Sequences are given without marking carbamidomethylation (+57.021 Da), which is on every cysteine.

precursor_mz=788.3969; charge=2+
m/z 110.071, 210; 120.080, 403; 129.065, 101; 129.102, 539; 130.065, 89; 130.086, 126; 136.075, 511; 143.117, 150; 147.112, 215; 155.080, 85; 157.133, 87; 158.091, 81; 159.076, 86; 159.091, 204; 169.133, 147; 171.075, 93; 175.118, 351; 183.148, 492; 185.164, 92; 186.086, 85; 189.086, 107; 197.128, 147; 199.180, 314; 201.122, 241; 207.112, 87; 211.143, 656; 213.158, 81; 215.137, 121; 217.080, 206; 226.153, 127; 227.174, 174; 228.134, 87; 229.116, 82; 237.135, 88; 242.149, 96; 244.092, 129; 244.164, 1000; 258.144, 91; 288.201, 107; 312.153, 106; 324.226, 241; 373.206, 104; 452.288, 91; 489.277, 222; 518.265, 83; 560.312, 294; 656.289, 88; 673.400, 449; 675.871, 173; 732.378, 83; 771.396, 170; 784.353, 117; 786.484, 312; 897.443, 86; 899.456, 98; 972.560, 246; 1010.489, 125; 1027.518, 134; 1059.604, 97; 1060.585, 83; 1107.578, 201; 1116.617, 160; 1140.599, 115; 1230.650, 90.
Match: TDENGSWILASVQR
Chance of being right: 0.90
Next best: none close
Elemental formula: C67H106N20O24
Error: +6.6 ppm
Cleavages seen: 10 of 13
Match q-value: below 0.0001
Neutral mass: 1574.779 Da
Stretches of unproven order: T1-D2, S11-Q13
Ions assigned:
m/z 110.071, 210 "unassigned"; 120.080, 403 "unassigned"; 129.065, 101 "unassigned"; 129.102, 539 "unassigned"; 130.065, 89 "unassigned"; 130.086, 126 "unassigned"; 136.075, 511 "unassigned"; 143.117, 150 "unassigned"; 147.112, 215 "unassigned"; 155.080, 85 "unassigned"; 157.133, 87 "unassigned"; 158.091, 81 "y_1-17"; 159.076, 86 "unassigned"; 159.091, 204 "imm(W)"; 169.133, 147 "unassigned"; 171.075, 93 "unassigned"; 175.118, 351 "y_1"; 183.148, 492 "unassigned"; 185.164, 92 "unassigned"; 186.086, 85 "unassigned"; 189.086, 107 "a_2"; 197.128, 147 "unassigned"; 199.180, 314 "unassigned"; 201.122, 241 "unassigned"; 207.112, 87 "unassigned"; 211.143, 656 "unassigned"; 213.158, 81 "unassigned"; 215.137, 121 "unassigned"; 217.080, 206 "b_2"; 226.153, 127 "unassigned"; 227.174, 174 "unassigned"; 228.134, 87 "unassigned"; 229.116, 82 "unassigned"; 237.135, 88 "unassigned"; 242.149, 96 "unassigned"; 244.092, 129 "unassigned"; 244.164, 1000 "unassigned"; 258.144, 91 "int ASV"; 288.201, 107 "unassigned"; 312.153, 106 "unassigned"; 324.226, 241 "unassigned"; 373.206, 104 "unassigned"; 452.288, 91 "unassigned"; 489.277, 222 "y_4"; 518.265, 83 "unassigned"; 560.312, 294 "y_5"; 656.289, 88 "unassigned"; 673.400, 449 "y_6"; 675.871, 173 "unassigned"; 732.378, 83 "unassigned"; 771.396, 170 "unassigned"; 784.353, 117 "unassigned"; 786.484, 312 "y_7"; 897.443, 86 "unassigned"; 899.456, 98 "unassigned"; 972.560, 246 "y_8"; 1010.489, 125 "unassigned"; 1027.518, 134 "unassigned"; 1059.604, 97 "y_9"; 1060.585, 83 "unassigned"; 1107.578, 201 "unassigned"; 1116.617, 160 "y_10"; 1140.599, 115 "unassigned"; 1230.650, 90 "y_11".
Probably mixed in: ILPLIQQGLNGADPK/2 at m/z 788.96, with 147.11 [y_1], 227.17 [b_2], 244.16 [y_2], 324.23 [b_3], 771.40 [y_8], 899.46 [y_9], 1027.52 [y_10], 1140.60 [y_11]

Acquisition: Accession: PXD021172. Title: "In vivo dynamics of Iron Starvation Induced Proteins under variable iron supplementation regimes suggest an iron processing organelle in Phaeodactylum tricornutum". Sample origin: Phaeodactylum tricornutum. Conditions of this sample: material: cells. The digesting enzyme was trypsin. The peptides were measured on Q Exactive Plus.